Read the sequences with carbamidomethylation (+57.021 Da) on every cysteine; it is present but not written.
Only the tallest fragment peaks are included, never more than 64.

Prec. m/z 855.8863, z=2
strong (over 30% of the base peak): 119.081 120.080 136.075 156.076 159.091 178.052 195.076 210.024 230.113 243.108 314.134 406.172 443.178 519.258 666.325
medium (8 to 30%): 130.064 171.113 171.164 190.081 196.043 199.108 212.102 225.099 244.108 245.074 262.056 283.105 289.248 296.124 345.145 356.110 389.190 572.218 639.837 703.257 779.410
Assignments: 156.076: y1 | 243.108: y2 | 406.172: y3 | 519.258: y4 | 666.325: y5 | 779.410: y6 | 230.113: b2 | 225.099: y2-H2O | 212.102: b2-H2O | 171.113: int PT-CO | 199.108: int PT | 245.074: int DE | 296.124: int PTD-H2O | 314.134: int PTD | 443.178: int PTDE | 572.218: int PTDEE | 703.257: int PTDEEM | 120.080: F immonium | 136.075: Y immonium
Candidates: {"TQPTDEEMLFIYSH": "very strong"}
Modified residues: none
Elemental formula: C76H111N17O26S
Explained intensity: 58%
Bonds covered: 7 of 13
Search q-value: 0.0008
Taxon: Mus musculus
Measured neutral mass: 1709.758 Da
Termini: one end was not made by the enzyme

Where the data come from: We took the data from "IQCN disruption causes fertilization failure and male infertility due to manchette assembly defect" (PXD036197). Sample species: Mus musculus. Proteins were cut into peptides with trypsin. Mass spectrometer: Q Exactive HF. Peaks come from MaxQuant's processed lists, in which most multiply charged fragments are given as 1+.